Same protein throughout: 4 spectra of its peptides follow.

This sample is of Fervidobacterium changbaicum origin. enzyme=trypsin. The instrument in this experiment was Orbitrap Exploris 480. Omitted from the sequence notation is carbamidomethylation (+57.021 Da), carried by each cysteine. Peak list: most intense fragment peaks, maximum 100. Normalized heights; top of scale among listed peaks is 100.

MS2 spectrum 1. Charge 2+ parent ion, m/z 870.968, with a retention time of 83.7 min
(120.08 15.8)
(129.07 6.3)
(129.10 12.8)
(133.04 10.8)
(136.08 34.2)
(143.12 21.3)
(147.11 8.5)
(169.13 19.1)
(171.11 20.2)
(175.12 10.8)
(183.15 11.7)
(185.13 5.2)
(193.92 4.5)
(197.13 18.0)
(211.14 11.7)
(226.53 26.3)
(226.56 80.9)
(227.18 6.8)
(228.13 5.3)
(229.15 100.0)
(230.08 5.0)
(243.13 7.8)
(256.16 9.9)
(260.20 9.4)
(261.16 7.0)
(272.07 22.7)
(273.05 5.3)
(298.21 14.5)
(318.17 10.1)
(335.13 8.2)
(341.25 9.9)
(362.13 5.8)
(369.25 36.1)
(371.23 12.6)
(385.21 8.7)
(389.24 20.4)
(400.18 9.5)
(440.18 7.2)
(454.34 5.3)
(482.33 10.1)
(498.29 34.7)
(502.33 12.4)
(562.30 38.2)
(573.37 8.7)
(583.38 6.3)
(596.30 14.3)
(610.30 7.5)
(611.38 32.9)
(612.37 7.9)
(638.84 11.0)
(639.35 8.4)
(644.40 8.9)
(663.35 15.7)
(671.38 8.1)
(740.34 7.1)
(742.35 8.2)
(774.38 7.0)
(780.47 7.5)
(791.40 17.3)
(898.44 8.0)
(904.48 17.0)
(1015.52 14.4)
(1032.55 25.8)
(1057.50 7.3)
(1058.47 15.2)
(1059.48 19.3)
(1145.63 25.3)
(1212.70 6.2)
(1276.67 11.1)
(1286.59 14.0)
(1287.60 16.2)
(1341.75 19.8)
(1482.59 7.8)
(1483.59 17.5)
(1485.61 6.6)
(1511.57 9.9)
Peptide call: GLGGDPVIQLQTPFGGGK (99%)
Fragment assignments: 120.08 is Imm-F, 129.10 is y1-H2O, 143.12 is a2, 147.11 is y1, 171.11 is b2, 228.13 is b3, 230.08 is internal GGD, 261.16 is y3, 318.17 is y4, 400.18 is b5, 562.30 is y6, 596.30 is b7, 663.35 is y7, 671.38 is y13^2+, 774.38 is y8-NH3, 791.40 is y8, 904.48 is y9, 1015.52 is y10-NH3, 1032.55 is y10, 1145.63 is y11, 1276.67 is b13, 1341.75 is y13

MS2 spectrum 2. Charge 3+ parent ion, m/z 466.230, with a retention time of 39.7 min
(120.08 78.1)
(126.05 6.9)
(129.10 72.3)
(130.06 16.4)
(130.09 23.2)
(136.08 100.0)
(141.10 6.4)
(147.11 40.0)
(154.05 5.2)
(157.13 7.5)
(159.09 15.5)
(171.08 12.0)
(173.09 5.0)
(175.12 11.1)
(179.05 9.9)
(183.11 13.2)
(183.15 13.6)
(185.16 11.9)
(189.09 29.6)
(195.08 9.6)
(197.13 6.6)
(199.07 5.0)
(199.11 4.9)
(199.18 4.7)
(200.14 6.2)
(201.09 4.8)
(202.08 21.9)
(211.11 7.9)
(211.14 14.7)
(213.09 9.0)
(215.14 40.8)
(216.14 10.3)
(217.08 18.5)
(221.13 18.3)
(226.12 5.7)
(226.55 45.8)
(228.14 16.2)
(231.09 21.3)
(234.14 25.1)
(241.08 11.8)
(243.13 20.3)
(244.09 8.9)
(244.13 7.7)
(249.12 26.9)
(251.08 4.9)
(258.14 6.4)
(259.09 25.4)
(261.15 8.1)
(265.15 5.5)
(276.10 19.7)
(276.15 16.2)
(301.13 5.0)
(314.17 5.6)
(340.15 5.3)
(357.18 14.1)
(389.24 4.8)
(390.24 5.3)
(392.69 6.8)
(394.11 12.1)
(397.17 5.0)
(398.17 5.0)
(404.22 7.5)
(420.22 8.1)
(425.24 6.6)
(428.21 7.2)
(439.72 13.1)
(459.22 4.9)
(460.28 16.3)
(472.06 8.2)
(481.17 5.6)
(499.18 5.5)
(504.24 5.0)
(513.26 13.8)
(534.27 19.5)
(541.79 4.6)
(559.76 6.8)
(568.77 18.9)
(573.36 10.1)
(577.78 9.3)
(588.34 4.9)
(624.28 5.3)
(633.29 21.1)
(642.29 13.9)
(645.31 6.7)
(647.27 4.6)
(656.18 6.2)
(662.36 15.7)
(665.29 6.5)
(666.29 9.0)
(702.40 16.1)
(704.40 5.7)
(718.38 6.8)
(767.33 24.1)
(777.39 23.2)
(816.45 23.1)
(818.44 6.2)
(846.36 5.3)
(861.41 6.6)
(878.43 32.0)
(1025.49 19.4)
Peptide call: IEEFTDKNWSK (99%)
Fragment assignments: 120.08 is Imm-F, 129.10 is y1-H2O, 130.09 is y1-NH3, 147.11 is y1, 159.09 is Imm-W, 215.14 is a2, 216.14 is y2-H2O, 234.14 is y2, 243.13 is b2, 420.22 is y3, 439.72 is y7^2+, 459.22 is internal TDKN, 504.24 is y8-H2O^2+, 513.26 is y8^2+, 534.27 is y4, 568.77 is y9-H2O^2+, 577.78 is y9^2+, 633.29 is y10-H2O^2+, 642.29 is y10^2+, 662.36 is y5, 777.39 is y6, 861.41 is y7-NH3, 878.43 is y7, 1025.49 is y8
Likely interfering peptide: LNELAIEK/2 at m/z 465.27, with 228.14 is b2, 276.15 is y2, 357.18 is b3, 389.24 is y3, 460.28 is y4, 573.36 is y5, 702.40 is y6, 816.45 is y7

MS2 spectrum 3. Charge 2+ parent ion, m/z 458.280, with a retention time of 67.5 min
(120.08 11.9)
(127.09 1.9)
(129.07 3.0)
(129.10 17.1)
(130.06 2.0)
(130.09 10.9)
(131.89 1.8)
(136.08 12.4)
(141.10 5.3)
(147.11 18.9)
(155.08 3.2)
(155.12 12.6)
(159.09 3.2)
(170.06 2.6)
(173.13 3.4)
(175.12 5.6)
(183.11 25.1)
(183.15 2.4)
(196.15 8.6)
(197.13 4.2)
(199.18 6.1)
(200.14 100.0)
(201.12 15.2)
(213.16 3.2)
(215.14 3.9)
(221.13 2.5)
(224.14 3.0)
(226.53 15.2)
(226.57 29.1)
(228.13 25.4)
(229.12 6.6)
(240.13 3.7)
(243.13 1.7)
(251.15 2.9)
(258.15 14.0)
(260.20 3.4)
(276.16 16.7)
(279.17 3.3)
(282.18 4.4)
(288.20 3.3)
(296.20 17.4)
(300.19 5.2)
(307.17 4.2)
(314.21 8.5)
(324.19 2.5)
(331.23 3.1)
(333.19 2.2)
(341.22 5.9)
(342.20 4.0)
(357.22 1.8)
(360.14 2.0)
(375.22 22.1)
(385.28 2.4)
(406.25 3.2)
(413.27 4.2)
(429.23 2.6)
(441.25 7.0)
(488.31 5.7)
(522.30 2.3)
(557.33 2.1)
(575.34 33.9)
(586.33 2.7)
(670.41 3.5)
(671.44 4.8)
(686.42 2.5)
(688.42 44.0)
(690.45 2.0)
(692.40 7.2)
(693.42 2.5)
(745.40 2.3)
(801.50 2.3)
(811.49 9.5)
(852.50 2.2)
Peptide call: NLLSIVEK (99%)
Fragment assignments: 129.10 is y1-H2O, 130.09 is y1-NH3, 147.11 is y1, 173.13 is internal LS-CO, 183.11 is internal LS-H2O, 200.14 is a2, 201.12 is internal LS, 213.16 is internal IV, 228.13 is b2, 229.12 is internal VE, 258.15 is y2-H2O, 276.16 is y2, 279.17 is y5-H2O^2+, 282.18 is internal SIV-H2O, 296.20 is internal LLS-H2O, 300.19 is internal SIV, 314.21 is internal LLS, 324.19 is b3-NH3, 341.22 is b3, 342.20 is internal IVE, 357.22 is y3-H2O, 375.22 is y3, 413.27 is internal LSIV, 429.23 is internal SIVE, 488.31 is y4, 557.33 is y5-H2O, 575.34 is y5, 670.41 is y6-H2O, 688.42 is y6, 801.50 is y7

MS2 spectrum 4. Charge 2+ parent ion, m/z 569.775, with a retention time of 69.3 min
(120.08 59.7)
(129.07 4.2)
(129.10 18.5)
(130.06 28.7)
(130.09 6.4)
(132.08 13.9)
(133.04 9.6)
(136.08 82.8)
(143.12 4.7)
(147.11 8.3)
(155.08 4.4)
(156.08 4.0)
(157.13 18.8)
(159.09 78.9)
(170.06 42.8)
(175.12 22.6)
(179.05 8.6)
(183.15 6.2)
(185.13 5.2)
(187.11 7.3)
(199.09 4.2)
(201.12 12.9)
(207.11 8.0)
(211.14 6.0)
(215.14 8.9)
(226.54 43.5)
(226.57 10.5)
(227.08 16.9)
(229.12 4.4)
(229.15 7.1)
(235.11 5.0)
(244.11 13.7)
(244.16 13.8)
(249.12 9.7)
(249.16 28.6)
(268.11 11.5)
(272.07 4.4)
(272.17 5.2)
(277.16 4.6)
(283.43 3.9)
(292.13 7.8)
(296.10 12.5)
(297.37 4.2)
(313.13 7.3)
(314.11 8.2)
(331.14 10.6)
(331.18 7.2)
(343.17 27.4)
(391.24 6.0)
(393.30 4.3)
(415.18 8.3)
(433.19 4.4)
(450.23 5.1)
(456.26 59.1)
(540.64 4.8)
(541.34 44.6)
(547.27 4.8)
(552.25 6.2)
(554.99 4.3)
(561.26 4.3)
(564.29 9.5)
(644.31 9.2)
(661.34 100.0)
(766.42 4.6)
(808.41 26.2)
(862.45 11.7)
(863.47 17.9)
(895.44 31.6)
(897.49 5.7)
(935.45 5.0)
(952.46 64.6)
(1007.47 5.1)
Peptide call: WGSFPNFQR (99%)
Fragment assignments: 120.08 is Imm-F, 159.09 is Imm-W, 175.12 is y1, 244.11 is b2, 313.13 is b3-H2O, 331.14 is b3, 331.18 is y5^2+, 547.27 is y4-NH3, 561.26 is precursor-NH3^2+, 564.29 is y4, 644.31 is y5-NH3, 661.34 is y5, 808.41 is y6, 895.44 is y7, 935.45 is y8-NH3, 952.46 is y8

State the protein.
AAA family ATPase (CBS1_05155, A0ABX5QRX4).

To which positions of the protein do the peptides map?
NLLSIVEK (58-65), GLGGDPVIQLQTPFGGGK (69-86), IEEFTDKNWSK (130-140), WGSFPNFQR (309-317).

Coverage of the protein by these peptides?
Of 849 residues, they cover 46 (5%).